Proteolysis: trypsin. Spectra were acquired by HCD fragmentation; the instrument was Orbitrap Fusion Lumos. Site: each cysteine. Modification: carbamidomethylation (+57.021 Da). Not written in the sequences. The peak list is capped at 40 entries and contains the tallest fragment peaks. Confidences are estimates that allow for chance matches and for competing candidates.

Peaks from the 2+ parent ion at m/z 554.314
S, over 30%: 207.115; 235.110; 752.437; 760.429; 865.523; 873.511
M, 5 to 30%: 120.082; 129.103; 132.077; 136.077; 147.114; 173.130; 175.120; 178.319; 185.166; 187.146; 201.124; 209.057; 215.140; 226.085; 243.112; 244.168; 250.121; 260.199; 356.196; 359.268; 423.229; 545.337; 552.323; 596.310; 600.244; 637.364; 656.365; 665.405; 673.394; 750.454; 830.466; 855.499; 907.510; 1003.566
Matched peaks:
y(1)	175.120
y(4)	552.323
y(5)	665.405
y(6)	752.437
y(7)	865.523
b(2)	243.112
b(3)	356.196
b(2)-NH3	226.085
Imm-Y	136.077
Top hit: NQISIYTIR (confident)
Mods: none; Calculated mass: 1106.6084 Da; Share of listed intensity explained: 33%; Bond coverage: 5 of 8; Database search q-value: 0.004; Measured neutral mass: 1106.613 Da; Order not shown by the fragments: N1-Q2, Y6-I8